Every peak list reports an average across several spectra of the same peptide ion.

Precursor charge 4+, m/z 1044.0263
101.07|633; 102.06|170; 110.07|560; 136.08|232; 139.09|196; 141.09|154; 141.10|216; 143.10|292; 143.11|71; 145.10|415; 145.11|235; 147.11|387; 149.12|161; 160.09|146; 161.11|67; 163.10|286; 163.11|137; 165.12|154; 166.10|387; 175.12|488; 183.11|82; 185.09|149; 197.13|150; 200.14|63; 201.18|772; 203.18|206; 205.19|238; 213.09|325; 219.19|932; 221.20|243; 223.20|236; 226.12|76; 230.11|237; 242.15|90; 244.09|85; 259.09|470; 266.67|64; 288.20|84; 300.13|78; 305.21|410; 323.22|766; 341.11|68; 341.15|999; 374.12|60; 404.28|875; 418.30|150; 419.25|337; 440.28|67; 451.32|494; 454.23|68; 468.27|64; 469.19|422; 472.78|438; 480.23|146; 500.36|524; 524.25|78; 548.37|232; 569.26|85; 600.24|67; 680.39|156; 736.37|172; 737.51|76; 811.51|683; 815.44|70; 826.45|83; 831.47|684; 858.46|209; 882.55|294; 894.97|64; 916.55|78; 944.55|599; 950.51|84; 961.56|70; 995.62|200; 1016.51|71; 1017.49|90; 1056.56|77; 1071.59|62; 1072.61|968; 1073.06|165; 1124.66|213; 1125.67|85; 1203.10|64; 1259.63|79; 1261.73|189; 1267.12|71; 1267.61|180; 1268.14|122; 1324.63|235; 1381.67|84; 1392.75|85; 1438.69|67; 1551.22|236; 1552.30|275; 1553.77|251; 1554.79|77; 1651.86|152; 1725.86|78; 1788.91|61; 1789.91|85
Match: [iTRAQ8plex]-VQQGNLQPDQIDEEMLNQHVC[Carbamidomethyl]MHELAPVDLVIR
Estimated confidence: 99%
Calculated mass: 4172.0760 Da
Explained intensity: 43%
Cleavages seen: 17 of 32
From protein: Ditrans,polycis-undecaprenyl-diphosphate synthase ((2E,6E)-farnesyl-diphosphate specific) (ispU, P60472)
Protein's organism: Escherichia coli
Order taken from the database: Q2-N5, P8-I11, E13-Q18, V20-C21, P27-D29, L30-V31
Identified fragments:
m/z 101.07: immonium Q
m/z 102.06: immonium E
m/z 110.07: immonium H
m/z 175.12: y1
m/z 288.20: y2
m/z 300.13: QGN internal
m/z 305.21: cleaved tag
m/z 341.15: QPD internal
m/z 374.12: DEE internal
m/z 404.28: b1
m/z 454.23: LQPD internal
m/z 500.36: y4
m/z 569.26: PDQID internal
m/z 811.51: y7
m/z 826.45: y14++
m/z 831.47: b5
m/z 882.55: y8
m/z 894.97: y15++
m/z 916.55: a6
m/z 944.55: b6
m/z 950.51: y16-NH3++
m/z 995.62: y9
m/z 1072.61: b7
m/z 1124.66: y10
m/z 1125.67: y10 isotope
m/z 1261.73: y11
m/z 1267.12: y21++
m/z 1267.61: y21++ isotope
m/z 1324.63: y22++
m/z 1392.75: y12
m/z 1551.22: y26++
m/z 1651.86: y14
m/z 1788.91: y15
m/z 1789.91: y15 isotope

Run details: Organism: Escherichia coli. Note that fragmentation was by HCD.